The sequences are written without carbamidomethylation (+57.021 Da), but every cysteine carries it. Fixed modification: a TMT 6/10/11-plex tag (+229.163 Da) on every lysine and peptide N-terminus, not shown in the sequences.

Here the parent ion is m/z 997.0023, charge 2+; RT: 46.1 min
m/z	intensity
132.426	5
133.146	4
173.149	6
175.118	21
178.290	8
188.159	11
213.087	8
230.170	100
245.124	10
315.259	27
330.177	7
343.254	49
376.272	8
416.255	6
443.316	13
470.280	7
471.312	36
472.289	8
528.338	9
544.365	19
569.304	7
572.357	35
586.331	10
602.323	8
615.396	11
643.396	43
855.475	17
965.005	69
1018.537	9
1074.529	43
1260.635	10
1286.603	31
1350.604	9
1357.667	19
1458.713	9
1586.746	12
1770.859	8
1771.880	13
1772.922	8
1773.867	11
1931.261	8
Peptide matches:
1. LQTAPDYGQGM(ox)NPISR (0.99)
Calculated mass: 1991.9938 Da
From protein: Double-stranded RNA-binding protein Staufen homolog 1 (Stau1, Q3UKX3)
Residues: 290-305
Protein's organism: Mus musculus
Residues whose order the peaks leave open: P5-D6, G8-G10, P13-S15
Fragment annotation: 230.170 (intact tag), 965.005 (parent-CH4SO^2), 343.254 (b1), 643.396 (b4), 1074.529 (y10-CH4SO), 471.312 (b2), 572.357 (b3), 1286.603 (y12-CH4SO), 315.259 (a1), 175.118 (y1), 544.365 (a3), 855.475 (b6), 443.316 (a2), 1586.746 (y15-CH4SO), 1260.635 (b10), 586.331 (y5), 245.124 (y2-NH3), 1018.537 (b7), 1350.604 (y12), 472.289 (y4), 213.087 (internal-PD), 569.304 (y5-NH3)

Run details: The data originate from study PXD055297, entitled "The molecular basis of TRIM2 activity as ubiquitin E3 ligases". Organisms in this study: Homo sapiens and Mus musculus. Experimental condition: method: TMT isobaric labelling, high pH reversed-phase fractionation, nanoLC-MS/MS DDA; fraction: fraction 10. Protease used: trypsin. MS2 fragmentation method: HCD.